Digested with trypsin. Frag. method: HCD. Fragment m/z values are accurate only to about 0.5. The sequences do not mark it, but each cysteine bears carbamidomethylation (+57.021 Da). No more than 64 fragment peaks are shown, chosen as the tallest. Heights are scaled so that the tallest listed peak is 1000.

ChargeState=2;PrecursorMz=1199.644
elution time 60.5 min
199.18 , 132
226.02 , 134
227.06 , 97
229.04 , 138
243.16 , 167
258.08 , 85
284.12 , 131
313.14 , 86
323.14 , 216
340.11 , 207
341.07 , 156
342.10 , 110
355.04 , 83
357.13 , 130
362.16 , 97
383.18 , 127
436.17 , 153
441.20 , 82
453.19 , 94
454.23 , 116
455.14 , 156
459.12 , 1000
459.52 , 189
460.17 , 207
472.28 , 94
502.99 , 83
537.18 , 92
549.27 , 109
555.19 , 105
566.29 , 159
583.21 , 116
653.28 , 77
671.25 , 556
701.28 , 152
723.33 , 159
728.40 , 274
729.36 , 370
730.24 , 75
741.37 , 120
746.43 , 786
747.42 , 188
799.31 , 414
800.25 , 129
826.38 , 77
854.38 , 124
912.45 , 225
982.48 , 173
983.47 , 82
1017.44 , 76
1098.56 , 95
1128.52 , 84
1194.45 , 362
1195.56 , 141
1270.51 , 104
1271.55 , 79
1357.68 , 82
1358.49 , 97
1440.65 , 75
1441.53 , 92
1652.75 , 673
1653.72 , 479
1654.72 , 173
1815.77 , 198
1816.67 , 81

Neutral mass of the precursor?
Take the m/z, subtract 1.00728, multiply what remains by 2, and you get 2397.273 Da.

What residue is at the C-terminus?
K, lysine.

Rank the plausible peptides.
LLNNKYPDAVATWLKPDPSQK
P(correct): 99%

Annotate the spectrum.
459.12 → y4
746.43 → b6
1652.75 → y15
671.25 → y6
1653.72 → y15 13C
799.31 → y7
729.36 → b6-NH3
728.40 → b6-H2O
912.45 → y8
323.14 → b3-H2O
1815.77 → y16
747.42 → b6 13C
566.29 → b5-NH3
455.14 → b4
341.07 → b3
199.18 → a2
800.25 → y7 13C
583.21 → b5
555.19 → a5
1270.51 → y11
227.06 → b2
362.16 → y3
1098.56 → y9
313.14 → a3
258.08 → y2-NH3
1128.52 → b10
441.20 → y4-H2O
1816.67 → y16 13C
1271.55 → y11 13C
826.38 → b7-NH3
653.28 → y6-H2O
730.24 → b6-NH3 13C
1440.65 → y13

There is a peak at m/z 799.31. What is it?
m/z 799.31 is labelled y7, which refers to the last 7 residues (KPDPSQK), charge 1+.

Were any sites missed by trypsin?
The peptide has 1, after K5.

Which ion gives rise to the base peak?
The ion observed at m/z 459.12 is y4. It represents the last 4 residues (PSQK), charge 1+.